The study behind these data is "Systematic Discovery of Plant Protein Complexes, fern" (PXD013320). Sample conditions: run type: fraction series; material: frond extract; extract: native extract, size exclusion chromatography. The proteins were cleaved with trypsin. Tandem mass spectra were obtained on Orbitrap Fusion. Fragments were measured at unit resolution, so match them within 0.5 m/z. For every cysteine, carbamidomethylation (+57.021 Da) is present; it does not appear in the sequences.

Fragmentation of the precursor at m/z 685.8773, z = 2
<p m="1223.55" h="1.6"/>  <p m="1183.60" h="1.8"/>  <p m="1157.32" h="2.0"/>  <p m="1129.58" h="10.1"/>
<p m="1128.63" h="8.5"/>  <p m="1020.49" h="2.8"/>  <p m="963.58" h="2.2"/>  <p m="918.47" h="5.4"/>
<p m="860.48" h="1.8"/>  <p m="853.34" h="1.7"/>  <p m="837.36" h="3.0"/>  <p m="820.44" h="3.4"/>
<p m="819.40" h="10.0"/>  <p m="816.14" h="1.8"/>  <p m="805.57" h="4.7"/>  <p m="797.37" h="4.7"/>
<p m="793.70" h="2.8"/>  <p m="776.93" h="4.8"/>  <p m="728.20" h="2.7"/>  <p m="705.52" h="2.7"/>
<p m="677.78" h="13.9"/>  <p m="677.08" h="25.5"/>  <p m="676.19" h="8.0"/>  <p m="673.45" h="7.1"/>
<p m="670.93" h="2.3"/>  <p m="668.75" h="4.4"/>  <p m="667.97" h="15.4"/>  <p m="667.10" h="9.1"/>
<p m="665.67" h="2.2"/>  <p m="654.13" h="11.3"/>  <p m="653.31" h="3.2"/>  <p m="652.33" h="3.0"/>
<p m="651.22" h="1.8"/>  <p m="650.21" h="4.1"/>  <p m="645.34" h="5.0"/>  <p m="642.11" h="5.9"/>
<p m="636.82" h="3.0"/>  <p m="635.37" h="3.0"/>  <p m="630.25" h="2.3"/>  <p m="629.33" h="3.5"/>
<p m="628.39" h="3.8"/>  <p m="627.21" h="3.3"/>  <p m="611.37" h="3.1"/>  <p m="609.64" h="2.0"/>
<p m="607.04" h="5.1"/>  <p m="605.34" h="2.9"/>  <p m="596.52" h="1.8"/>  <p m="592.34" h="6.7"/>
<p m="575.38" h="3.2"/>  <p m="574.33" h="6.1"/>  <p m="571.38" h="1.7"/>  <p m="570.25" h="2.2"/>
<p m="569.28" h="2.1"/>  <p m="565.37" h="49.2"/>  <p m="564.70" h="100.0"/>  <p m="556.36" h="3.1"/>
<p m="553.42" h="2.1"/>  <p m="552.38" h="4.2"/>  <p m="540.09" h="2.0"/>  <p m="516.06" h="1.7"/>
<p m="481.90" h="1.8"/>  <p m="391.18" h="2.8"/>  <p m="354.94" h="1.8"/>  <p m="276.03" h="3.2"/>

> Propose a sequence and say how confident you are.
LEPLVNMGQITR - firm, 99%

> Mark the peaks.
276.03 y2; 552.38 b5; 556.36 y5-H2O; 564.70 y10(2+); 574.33 y5; 677.08 parent-H2O(2+); 677.78 parent-NH3(2+); 797.37 b7; 819.40 y7; 820.44 y7 M+1; 837.36 b8-NH3; 918.47 y8; 1128.63 y10

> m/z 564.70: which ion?
The signal at m/z 564.70 corresponds to y10(2+), namely the last 10 residues (PLVNMGQITR), charge 2+.

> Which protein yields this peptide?
Delta(24)-sterol reductase (KP509_26G014100, A0A8T2RIK9), residues 130 to 141.

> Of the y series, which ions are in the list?
y2, y5, y7, y8 and y10.

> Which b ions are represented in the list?
b5 and b7.